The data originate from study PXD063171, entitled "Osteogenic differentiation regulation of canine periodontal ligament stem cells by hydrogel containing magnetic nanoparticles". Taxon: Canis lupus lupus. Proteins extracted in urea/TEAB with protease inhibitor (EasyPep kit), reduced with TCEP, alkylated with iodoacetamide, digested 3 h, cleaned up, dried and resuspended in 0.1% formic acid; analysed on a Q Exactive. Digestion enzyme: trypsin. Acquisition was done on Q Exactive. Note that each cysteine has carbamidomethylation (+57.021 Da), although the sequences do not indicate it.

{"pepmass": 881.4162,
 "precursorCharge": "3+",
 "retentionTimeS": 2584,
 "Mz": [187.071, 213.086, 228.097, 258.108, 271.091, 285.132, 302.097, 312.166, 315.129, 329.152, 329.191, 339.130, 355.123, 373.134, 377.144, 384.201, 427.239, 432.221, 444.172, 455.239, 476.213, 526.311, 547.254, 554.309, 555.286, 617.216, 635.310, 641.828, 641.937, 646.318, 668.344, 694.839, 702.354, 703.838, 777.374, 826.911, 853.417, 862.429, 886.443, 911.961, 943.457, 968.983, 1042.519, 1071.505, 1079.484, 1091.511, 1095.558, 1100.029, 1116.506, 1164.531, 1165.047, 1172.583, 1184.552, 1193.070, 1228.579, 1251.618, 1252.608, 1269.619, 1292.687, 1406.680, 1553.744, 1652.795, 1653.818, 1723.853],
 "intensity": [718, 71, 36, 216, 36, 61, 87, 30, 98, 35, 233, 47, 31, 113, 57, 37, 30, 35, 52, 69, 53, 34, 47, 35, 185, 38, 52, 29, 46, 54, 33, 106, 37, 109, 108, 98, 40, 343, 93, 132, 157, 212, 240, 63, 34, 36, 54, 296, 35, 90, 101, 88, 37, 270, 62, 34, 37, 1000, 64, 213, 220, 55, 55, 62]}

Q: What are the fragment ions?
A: 329.191 y3, 555.286 y5, 702.354 y6, 886.443 y8, 943.457 y9, 1071.505 y10, 1269.619 y12, 635.310 y12^2, 1406.680 y13, 703.838 y13^2, 1553.744 y14, 777.374 y14^2, 1652.795 y15, 826.911 y15^2, 1723.853 y16, 862.429 y16^2, 911.961 y17^2, 968.983 y18^2, 1042.519 y19^2, 1100.029 y20^2, 1193.070 y22^2, 1228.579 y23^2, 187.071 b2, 258.108 b3, 315.129 b4, 444.172 b5, 312.166 y3-NH3, 1251.618 y12-H2O, 694.839 y13-H2O^2, 853.417 y16-H2O^2, 1091.511 y20-NH3^2, 1184.552 y22-NH3^2, 285.132 internal FH, 302.097 internal GED, 373.134 internal AGED, 377.144 internal DFN, 384.201 internal VFH, 432.221 internal FNVA, 455.239 internal AVFH, 476.213 internal DFNV

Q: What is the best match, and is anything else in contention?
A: DAAGEDFNVAVFHPTQGPSFPEPGR
Match confidence: near certain

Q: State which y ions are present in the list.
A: y3, y5, y6, y8, y9, y10, y12, y13, y14, y15, y16, y17, y18, y19, y20, y22 and y23.

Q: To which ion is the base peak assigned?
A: Peak at m/z 1269.619, assigned y12: the last 12 residues (PTQGPSFPEPGR), charge 1+.